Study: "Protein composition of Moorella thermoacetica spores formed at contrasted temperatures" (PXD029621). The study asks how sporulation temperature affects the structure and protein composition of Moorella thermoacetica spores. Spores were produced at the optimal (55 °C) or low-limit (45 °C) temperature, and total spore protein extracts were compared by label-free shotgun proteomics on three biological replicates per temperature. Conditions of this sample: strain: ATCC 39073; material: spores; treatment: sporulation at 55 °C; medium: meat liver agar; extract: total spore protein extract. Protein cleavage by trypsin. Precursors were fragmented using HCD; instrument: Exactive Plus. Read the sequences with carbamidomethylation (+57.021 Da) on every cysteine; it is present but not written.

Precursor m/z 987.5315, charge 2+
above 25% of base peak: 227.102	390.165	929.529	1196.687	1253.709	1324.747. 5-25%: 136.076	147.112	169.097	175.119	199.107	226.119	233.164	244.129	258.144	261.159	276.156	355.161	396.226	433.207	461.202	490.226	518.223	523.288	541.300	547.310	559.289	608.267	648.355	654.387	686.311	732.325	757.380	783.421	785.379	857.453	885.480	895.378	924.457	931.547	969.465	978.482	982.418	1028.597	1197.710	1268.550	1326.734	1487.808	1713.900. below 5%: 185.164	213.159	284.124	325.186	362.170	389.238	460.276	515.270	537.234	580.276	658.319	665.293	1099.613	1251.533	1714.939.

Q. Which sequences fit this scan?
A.
* FIPEYAGPAVPAITSAIEK: 99%

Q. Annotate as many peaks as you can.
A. 929.529 = y9, 227.102 = int. PE, 1253.709 = y13, 390.165 = int. PEY, 1196.687 = y12, 1324.747 = y14, 461.202 = int. PEYA, 857.453 = y17(2+), 199.107 = int. PE-CO, 233.164 = a2, 136.076 = immonium Y, 648.355 = y6, 1487.808 = y15, 518.223 = int. PEYAG, 1028.597 = y10, 541.300 = int. PAITSA, 261.159 = b2, 1713.900 = y17, 226.119 = int. AGP, 169.097 = int. PA, 547.310 = y5, 147.112 = y1, 258.144 = y2-H2O, 276.156 = y2, 389.238 = y3, 325.186 = int. GPAV, 460.276 = y4